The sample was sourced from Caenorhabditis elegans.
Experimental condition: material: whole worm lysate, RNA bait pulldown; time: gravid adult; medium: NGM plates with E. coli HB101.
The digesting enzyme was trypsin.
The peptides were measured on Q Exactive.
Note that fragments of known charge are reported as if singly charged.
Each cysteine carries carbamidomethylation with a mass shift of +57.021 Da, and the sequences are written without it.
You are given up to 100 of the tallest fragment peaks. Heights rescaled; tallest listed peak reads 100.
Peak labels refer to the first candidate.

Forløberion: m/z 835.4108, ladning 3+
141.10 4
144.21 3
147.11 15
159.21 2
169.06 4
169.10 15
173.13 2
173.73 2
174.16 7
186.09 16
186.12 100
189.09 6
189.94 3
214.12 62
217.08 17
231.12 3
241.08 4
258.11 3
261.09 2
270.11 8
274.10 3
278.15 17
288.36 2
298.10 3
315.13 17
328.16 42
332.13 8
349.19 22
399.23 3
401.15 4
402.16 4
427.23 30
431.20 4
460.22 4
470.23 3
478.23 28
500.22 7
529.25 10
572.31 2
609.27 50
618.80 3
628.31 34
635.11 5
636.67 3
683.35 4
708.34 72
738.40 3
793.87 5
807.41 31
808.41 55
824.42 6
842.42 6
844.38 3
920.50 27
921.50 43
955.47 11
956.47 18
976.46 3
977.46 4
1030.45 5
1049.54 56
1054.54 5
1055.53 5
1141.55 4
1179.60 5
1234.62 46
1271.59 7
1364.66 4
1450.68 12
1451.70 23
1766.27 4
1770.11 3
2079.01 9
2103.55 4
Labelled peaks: [(147.11, "y1"), (278.15, "y2"), (349.19, "y3"), (478.23, "y4"), (609.27, "y5"), (708.34, "y6"), (807.41, "y7"), (920.50, "y8"), (1049.54, "y9"), (1234.62, "y11"), (1450.68, "y13"), (214.12, "b2"), (328.16, "b3"), (427.23, "b4"), (824.42, "b8"), (955.47, "b9"), (1054.54, "b10"), (460.22, "y4-H2O"), (186.12, "a2"), (186.09, "internal GQ"), (189.09, "internal SE-CO"), (217.08, "internal SE"), (231.12, "internal MV"), (258.11, "internal QE"), (261.09, "internal ME"), (270.11, "internal PGD"), (274.10, "internal SEG"), (315.13, "internal EGQ"), (332.13, "internal MEA"), (401.15, "internal PGDM"), (402.16, "internal SEGQ"), (431.20, "internal VMEA"), (500.22, "internal PGDMV")]
Interpretation: NVNVKPGDMVSEGQELVVMEAMK
Match confidence: 99%
Precursor error: -0.6 ppm
Cleavages seen: 16 of 22
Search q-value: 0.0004
Protein match: Propionyl-CoA carboxylase alpha chain, mitochondrial (pcca-1, Q19842)
Position in protein: 668-690
Residues whose order the peaks leave open: N1-V2, K5-D8, S11-E12, G13-Q14